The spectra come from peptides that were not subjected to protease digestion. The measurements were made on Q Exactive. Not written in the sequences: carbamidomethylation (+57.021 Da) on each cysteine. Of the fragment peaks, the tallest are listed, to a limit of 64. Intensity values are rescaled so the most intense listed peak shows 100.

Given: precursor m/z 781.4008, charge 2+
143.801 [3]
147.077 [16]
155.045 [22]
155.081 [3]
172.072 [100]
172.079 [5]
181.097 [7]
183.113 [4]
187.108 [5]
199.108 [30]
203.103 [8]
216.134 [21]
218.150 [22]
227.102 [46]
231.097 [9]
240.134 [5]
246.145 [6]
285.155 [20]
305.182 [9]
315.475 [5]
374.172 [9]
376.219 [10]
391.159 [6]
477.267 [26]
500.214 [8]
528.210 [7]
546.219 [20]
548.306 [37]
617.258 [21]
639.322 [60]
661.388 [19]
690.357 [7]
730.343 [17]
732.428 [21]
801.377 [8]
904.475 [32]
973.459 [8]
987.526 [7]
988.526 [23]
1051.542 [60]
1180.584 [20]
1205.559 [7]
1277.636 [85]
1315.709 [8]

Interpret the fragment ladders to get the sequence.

Given a precursor m/z of 781.4008 and a charge of 2+, the neutral mass equals 1560.787 Da.

For the y series, read from the C-terminus and start from water plus a proton (19.018):
y2 218.150: +199.132 = possibly A + K
y3 305.182: +87.032 = S
y4 376.219: +71.037 = A
y5 477.267: +101.048 = T
y6 548.306: +71.039 = A
y7 661.388: +113.082 = L/I
y8 732.428: +71.040 = A
y10 904.475: +172.047 = possibly D + G
y11 1051.542: +147.067 = F
y12 1180.584: +129.042 = E
y13 1277.636: +97.052 = P
The gap from the last y ion to the whole peptide (MH+) is 284.16, which corresponds to possibly Q + R

b ladder from the N-terminus, baseline proton = 1.007:
b2 172.072: +171.065 = possibly G + N
b3 285.155: +113.083 = L/I

Together the steps give {171.065}LPEF{172.047}ALATAS{199.132}, with each open stretch written as its mass. Each L may be isoleucine.

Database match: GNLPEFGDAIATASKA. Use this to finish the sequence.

- GN: calculated 171.064, observed 171.065
- GD: calculated 172.048, observed 172.047
- KA: calculated 199.132, observed 199.132
The whole peptide comes to 1560.778 Da, against 1560.787 measured.

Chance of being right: 0.99
Fragment matches: 155.045 (b2-NH3); 172.072 (b2); 199.108 (internal PE-CO); 216.134 (internal SK); 218.150 (y2); 227.102 (internal PE); 285.155 (b3); 305.182 (y3); 374.172 (internal PEF); 376.219 (y4); 391.159 (internal FGDA); 477.267 (y5); 546.219 (internal PEFGD); 548.306 (y6); 617.258 (internal PEFGDA); 639.322 (y13++); 661.388 (y7); 732.428 (y8); 904.475 (y10); 1051.542 (y11); 1180.584 (y12); 1277.636 (y13)